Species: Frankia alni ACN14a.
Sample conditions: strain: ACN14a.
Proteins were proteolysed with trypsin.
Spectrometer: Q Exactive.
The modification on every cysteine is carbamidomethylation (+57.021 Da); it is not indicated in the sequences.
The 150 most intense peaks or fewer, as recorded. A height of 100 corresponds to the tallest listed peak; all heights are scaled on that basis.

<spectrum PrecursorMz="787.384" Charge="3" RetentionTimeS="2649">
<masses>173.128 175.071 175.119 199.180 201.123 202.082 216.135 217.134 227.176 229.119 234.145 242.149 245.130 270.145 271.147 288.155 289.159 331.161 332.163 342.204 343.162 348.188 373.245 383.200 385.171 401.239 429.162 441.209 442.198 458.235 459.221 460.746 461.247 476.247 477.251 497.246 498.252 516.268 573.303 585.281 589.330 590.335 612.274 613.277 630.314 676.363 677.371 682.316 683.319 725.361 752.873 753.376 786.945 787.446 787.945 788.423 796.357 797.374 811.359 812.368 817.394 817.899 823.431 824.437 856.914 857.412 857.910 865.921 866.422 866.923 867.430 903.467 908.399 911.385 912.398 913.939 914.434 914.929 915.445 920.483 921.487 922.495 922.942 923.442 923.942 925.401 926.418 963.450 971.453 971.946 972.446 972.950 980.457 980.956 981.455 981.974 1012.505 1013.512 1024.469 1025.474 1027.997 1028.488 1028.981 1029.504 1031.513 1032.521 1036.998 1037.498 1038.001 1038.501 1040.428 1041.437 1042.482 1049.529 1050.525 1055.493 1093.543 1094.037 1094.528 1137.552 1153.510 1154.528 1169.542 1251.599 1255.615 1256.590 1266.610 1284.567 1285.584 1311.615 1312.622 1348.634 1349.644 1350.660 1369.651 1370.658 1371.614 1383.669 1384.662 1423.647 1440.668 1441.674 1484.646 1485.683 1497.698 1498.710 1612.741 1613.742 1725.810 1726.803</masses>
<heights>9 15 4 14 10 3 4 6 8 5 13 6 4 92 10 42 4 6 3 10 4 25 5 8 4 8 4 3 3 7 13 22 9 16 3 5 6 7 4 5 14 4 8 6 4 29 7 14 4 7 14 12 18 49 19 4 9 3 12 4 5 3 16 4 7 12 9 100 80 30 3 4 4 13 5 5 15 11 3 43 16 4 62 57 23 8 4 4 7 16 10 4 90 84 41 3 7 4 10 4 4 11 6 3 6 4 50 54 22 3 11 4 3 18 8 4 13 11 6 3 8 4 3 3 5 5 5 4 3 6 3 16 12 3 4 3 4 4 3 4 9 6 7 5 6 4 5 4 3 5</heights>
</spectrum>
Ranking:
* SSLLDNPERPSDEPFSLQNSK: confident, 99%
PTMs: none
Formula: C100H158N28O38
Calculated mass: 2359.1292 Da
Matched intensity: 81%
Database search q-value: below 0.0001
From protein: AIM24 family protein (FRAAL4475, Q0RHB4)
Organism: Frankia alni
Peak annotations:
m/z 234.15: y2
m/z 348.19: y3
m/z 476.25: y4
m/z 589.33: y5
m/z 676.36: y6
m/z 823.43: y7
m/z 920.48: y8
m/z 460.75: y8^2
m/z 1049.53: y9
m/z 1348.63: y12
m/z 752.87: y13^2
m/z 817.39: y14^2
m/z 865.92: y15^2
m/z 922.94: y16^2
m/z 980.46: y17^2
m/z 1037.00: y18^2
m/z 1093.54: y19^2
m/z 175.07: b2
m/z 288.16: b3
m/z 401.24: b4
m/z 516.27: b5
m/z 630.31: b6
m/z 1012.51: b9
m/z 1311.62: b12
m/z 1440.67: b13
m/z 216.14: y2-H2O
m/z 331.16: y3-NH3
m/z 458.24: y4-H2O
m/z 459.22: y4-NH3
m/z 1031.51: y9-H2O
m/z 856.91: y15-H2O^2
m/z 857.41: y15-NH3^2
m/z 913.94: y16-H2O^2
m/z 914.43: y16-NH3^2
m/z 971.45: y17-H2O^2
m/z 971.95: y17-NH3^2
m/z 1028.00: y18-H2O^2
m/z 1028.49: y18-NH3^2
m/z 270.15: b3-H2O
m/z 498.25: b5-H2O
m/z 1055.49: b19-NH3^2
m/z 373.25: a4
m/z 173.13: internal SL-CO
m/z 199.18: internal LL-CO
m/z 201.12: internal SL
m/z 202.08: internal NS
m/z 217.13: internal PF-CO
m/z 227.18: internal LL
m/z 229.12: internal LD
m/z 242.15: internal LQ
m/z 245.13: internal PF
m/z 332.16: internal PFS
m/z 342.20: internal LLD
m/z 343.16: internal LDN
m/z 429.16: internal PSDE
m/z 497.25: internal NPER
m/z 573.30: internal PFSLQ
m/z 682.32: internal PERPSD
m/z 271.15: b3-H2O+i
m/z 289.16: b3+i
m/z 461.25: y8^2+i
m/z 477.25: y4+i
m/z 590.34: y5+i
m/z 677.37: y6+i
m/z 683.32: internal PERPSD+i
m/z 753.38: y13^2+i
m/z 817.90: y14^2+i
m/z 824.44: y7+i
m/z 857.91: y15-NH3^2+i
m/z 866.42: y15^2+i
m/z 866.92: y15^2+2i
m/z 867.43: y15^2+3i
m/z 914.93: y16-NH3^2+i
m/z 921.49: y8+i
m/z 922.50: y8+2i
m/z 923.44: y16^2+i
m/z 923.94: y16^2+2i
m/z 972.45: y17-NH3^2+i
m/z 972.95: y17-NH3^2+2i
m/z 980.96: y17^2+i
m/z 981.46: y17^2+2i
m/z 1013.51: b9+i
m/z 1028.98: y18-NH3^2+i
m/z 1032.52: y9-H2O+i
m/z 1037.50: y18^2+i
m/z 1038.00: y18^2+2i
m/z 1038.50: y18^2+3i
m/z 1050.53: y9+i
m/z 1094.04: y19^2+i
m/z 1312.62: b12+i
m/z 1349.64: y12+i
m/z 1441.67: b13+i